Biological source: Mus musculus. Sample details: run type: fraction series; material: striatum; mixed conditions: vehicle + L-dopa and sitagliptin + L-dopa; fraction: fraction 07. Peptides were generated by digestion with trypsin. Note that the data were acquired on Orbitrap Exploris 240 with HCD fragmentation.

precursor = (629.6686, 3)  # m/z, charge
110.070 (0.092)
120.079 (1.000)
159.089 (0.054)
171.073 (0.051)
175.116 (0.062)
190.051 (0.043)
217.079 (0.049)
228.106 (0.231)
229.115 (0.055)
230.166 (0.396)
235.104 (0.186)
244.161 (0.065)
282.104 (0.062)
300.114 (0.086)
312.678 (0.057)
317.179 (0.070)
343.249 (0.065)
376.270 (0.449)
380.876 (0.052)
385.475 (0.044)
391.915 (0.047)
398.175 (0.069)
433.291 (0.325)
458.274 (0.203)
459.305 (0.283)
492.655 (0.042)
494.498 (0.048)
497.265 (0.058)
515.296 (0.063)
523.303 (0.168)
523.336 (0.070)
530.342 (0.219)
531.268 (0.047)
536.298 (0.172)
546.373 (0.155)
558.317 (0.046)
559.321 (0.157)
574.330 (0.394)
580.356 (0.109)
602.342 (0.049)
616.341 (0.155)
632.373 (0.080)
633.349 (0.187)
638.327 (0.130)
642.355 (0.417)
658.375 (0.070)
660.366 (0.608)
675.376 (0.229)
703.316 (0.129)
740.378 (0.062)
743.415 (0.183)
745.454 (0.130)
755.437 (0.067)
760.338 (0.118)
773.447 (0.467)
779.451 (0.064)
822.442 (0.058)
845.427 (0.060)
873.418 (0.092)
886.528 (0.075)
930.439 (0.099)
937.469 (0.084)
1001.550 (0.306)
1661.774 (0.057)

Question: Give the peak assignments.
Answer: 376.270 is y1; 523.303 is y2; 638.327 is y3; 343.249 is b1; 458.274 is b2; 559.321 is b3; 660.366 is b4; 773.447 is b5; 886.528 is b6; 1001.550 is b7; 459.305 is y2-CH4SO; 574.330 is y3-CH4SO; 675.376 is y4-CH4SO; 822.442 is y5-CH4SO; 937.469 is y6-CH4SO; 642.355 is b4-H2O; 755.437 is b5-H2O; 632.373 is a4; 745.454 is a5; 120.079 is imm. F; 230.166 is whole tag

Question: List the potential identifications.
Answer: [+229.1629]-LDTTLIDFTDM[+15.9949]K[+229.1629] [near certain, 99%]